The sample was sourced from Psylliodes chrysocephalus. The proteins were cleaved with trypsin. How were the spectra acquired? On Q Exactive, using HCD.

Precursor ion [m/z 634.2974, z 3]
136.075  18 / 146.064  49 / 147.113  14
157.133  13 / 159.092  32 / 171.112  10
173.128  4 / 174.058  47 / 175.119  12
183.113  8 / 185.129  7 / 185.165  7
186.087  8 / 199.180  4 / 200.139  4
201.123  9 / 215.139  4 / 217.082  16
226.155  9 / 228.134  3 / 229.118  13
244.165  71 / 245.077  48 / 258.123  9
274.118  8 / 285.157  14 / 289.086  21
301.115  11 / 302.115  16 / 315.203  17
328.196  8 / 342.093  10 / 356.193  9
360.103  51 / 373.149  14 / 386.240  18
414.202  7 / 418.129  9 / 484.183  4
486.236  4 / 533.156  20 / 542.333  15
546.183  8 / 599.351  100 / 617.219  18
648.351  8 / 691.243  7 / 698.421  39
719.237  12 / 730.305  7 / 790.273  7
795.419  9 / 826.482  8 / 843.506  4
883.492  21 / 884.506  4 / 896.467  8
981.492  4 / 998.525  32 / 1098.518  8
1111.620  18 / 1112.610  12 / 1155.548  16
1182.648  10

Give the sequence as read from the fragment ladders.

Precursor m/z 634.2974 at 3+ works out to 1899.870 Da neutral mass.

y ladder, starting at 19.018 for water plus a proton, read from the C-terminus:
y1 147.113: +128.095 = K
y2 244.165: +97.052 = P
y3 315.203: +71.038 = A
y4 386.240: +71.037 = A
y(n) 542.333: +156.093 = a gap (could be R, or G + V, in either order)
y(n) 599.351: +57.018 = G
y(n) 698.421: +99.070 = V
y(n) 826.482: +128.061 = Q
y(n) 883.492: +57.010 = G
y(n) 998.525: +115.033 = D
y(n) 1111.620: +113.095 = L/I
y(n) 1182.648: +71.028 = A
Going from the last y ion to the whole peptide (MH+): 718.23 = a stretch that the mass alone does not identify

b-ion series, N-terminus onward, starting at 1.007 (a proton):
b1 174.058: +173.051 = M with the terminal +42.01
b2 289.086: +115.028 = D
b3 418.129: +129.043 = E
b4 533.156: +115.027 = D
b5 719.237: +186.081 = W
b6 790.273: +71.036 = A

Combined: (+42.01)-MDEDWALDGQVG(156.093 Da)AAPK. These steps give only the mass of each gap. Any L could be I.

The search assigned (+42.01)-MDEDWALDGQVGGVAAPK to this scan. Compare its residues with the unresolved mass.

The gap of 156.093 is GV, calculated 156.090.
Peptide mass: 1899.867 Da (calculated).

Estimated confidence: near certain
Fragment assignments: {"146.064": "a1+", "147.113": "y1+", "157.133": "int AL-CO", "159.092": "W immonium", "171.112": "int VA", "174.058": "b1+", "185.129": "int AL", "186.087": "int GQ", "200.139": "int QV-CO", "201.123": "int LD-CO", "217.082": "int DE-CO", "226.155": "y2-H2O+", "228.134": "int QV", "229.118": "int LD", "244.165": "y2+", "245.077": "int DE", "258.123": "int WA", "274.118": "int DW-CO", "285.157": "int GQV", "289.086": "b2+", "301.115": "int DGQ", "302.115": "int DW", "315.203": "y3+", "342.093": "int DED-H2O", "360.103": "int DED", "373.149": "int DWA", "386.240": "y4+", "414.202": "int LDGQ", "418.129": "b3+", "486.236": "int DWAL", "533.156": "b4+", "542.333": "y6+", "546.183": "int DEDW", "599.351": "y7+", "691.243": "a5+", "698.421": "y8+", "719.237": "b5+", "790.273": "b6+", "826.482": "y9+", "883.492": "y10+", "981.492": "y11-NH3+", "998.525": "y11+", "1111.620": "y12+", "1182.648": "y13+"}